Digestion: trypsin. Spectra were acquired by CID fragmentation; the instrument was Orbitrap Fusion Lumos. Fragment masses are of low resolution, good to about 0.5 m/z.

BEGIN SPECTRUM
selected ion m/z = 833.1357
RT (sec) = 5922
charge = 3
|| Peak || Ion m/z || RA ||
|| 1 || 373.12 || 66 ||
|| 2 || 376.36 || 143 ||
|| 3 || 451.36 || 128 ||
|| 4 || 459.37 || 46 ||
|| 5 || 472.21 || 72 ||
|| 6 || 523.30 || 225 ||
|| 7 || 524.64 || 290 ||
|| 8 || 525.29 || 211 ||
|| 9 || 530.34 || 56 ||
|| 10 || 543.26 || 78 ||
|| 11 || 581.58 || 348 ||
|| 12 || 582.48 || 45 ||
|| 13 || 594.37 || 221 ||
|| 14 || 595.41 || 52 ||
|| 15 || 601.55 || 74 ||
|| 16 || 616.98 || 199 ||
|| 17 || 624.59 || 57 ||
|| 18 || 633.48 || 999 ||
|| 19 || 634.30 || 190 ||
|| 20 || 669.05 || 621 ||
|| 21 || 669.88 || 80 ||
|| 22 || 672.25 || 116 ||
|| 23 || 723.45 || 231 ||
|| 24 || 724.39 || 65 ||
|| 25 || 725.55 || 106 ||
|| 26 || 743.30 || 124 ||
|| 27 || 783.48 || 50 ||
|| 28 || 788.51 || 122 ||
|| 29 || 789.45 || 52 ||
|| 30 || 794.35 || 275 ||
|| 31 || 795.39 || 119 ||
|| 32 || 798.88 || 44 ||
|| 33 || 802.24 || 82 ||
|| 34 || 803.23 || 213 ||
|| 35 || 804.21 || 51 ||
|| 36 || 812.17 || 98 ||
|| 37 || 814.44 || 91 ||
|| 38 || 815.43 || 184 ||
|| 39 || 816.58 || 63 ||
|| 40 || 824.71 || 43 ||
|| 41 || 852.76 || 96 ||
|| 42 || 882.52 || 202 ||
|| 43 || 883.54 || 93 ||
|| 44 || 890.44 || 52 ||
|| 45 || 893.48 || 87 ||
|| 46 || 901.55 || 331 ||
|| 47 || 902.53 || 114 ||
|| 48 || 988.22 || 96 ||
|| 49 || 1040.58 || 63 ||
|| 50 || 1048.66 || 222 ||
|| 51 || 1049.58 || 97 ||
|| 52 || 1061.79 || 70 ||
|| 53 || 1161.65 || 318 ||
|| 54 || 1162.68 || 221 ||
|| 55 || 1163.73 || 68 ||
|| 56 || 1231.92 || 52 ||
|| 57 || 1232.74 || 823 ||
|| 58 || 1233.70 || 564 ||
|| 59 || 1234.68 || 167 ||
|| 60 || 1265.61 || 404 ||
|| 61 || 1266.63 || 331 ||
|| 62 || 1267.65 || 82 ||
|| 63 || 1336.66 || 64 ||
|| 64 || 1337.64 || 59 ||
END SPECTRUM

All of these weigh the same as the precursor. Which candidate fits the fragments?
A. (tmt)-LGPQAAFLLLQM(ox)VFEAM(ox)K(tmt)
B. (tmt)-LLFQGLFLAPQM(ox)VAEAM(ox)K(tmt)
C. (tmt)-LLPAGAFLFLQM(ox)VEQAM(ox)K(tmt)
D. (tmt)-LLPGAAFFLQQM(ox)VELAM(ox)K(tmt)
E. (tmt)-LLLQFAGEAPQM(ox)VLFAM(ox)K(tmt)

Final answer: B, (tmt)-LLFQGLFLAPQM(ox)VAEAM(ox)K(tmt).

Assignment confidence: 99%
Annotation: 376.36 y1, 523.30 y2, 594.37 y3, 723.45 y4, 794.35 y5, 893.48 y6, 1040.58 y7, 1265.61 y9, 633.48 y9^2+, 1336.66 y10, 669.05 y10^2+, 725.55 y11^2+, 798.88 y12^2+, 788.51 b5, 901.55 b6, 451.36 b6^2+, 1048.66 b7, 1161.65 b8, 581.58 b8^2+, 1232.74 b9, 616.98 b9^2+, 803.23 b12^2+, 852.76 b13^2+, 988.22 b16^2+, 1061.79 b17^2+, 595.41 y3 M+1, 724.39 y4 M+1, 789.45 b5 M+1, 795.39 y5 M+1, 902.53 b6 M+1, 1049.58 b7 M+1, 1162.68 b8 M+1, 1233.70 b9 M+1, 1266.63 y9 M+1, 1337.64 y10 M+1